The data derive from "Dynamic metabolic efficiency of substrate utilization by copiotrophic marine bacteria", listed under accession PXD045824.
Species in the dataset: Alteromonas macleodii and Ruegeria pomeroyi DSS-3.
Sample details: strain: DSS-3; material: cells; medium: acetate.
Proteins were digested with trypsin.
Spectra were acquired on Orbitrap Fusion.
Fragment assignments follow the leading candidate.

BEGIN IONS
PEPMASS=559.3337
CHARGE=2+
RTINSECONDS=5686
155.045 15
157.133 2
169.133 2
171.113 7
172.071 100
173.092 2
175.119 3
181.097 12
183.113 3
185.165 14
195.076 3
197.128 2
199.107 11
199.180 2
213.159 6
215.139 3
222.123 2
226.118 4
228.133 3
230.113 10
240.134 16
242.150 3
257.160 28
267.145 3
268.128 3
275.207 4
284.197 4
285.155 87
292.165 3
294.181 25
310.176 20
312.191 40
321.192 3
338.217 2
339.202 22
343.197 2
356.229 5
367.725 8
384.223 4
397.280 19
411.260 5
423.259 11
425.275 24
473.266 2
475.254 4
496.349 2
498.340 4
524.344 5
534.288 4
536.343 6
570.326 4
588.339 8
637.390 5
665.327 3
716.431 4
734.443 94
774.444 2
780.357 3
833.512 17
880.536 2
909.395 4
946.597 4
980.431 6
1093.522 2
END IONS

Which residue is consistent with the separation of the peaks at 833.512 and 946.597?
A residue mass of 113.084, that of leucine or isoleucine (L/I), matches the observed gap of 113.085.

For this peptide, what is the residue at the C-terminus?
Lysine, symbol K.

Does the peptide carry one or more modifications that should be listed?
Modifications to report: none.

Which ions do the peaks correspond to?
m/z 310.176: y2 +YK
m/z 423.259: y3 +I
m/z 536.343: y4 +L
m/z 637.390: y5 +T
m/z 734.443: y6 +P
m/z 367.725: y6²⁺
m/z 833.512: y7 +V
m/z 946.597: y8 +L
m/z 172.071: b2 +GN
m/z 285.155: b3 +L
m/z 384.223: b4 +V
m/z 292.165: y2-H2O
m/z 716.431: y6-H2O
m/z 155.045: b2-NH3
m/z 267.145: b3-H2O
m/z 268.128: b3-NH3
m/z 257.160: a3
m/z 356.229: a4
m/z 169.133: internal VP-CO
m/z 171.113: internal PT-CO
m/z 181.097: internal PT-H2O
m/z 185.165: internal LV-CO
m/z 197.128: internal VP
m/z 199.107: internal PT
m/z 213.159: internal LV
m/z 215.139: internal TL
m/z 228.133: internal NL
m/z 294.181: internal PTL-H2O
m/z 312.191: internal PTL
m/z 411.260: internal LVPT
m/z 425.275: internal PTLI
m/z 588.339: internal PTLIY

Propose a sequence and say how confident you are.
  GNLVPTLIYK	0.99
Likely interfering peptide: TQLVAALAEDMGSDKK, charge 3, m/z 559.62; its peaks: b2 230.113, y2 275.207, b3 343.197, y5 534.288, y6 665.327, y7 780.357, y8 909.395, y9 980.431, y10 1093.522